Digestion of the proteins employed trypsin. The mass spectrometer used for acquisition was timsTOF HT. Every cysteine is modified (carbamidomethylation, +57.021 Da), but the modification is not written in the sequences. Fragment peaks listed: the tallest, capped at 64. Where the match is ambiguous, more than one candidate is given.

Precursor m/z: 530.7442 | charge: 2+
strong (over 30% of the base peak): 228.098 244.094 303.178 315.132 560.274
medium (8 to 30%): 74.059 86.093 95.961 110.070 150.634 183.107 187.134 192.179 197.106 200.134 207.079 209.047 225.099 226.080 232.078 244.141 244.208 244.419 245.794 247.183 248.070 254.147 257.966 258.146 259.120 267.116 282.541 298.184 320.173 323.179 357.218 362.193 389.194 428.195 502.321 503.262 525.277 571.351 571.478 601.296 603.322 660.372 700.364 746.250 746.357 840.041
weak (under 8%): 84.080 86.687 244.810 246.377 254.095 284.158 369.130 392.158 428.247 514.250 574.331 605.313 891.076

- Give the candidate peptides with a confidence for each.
  DAGAWGAEQR
P(correct): 99%

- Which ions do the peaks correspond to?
  303.18 is y2 | 503.26 is y4 | 560.27 is y5 | 746.36 is y6 | 244.09 is b3 | 315.13 is b4 | 226.08 is b3-18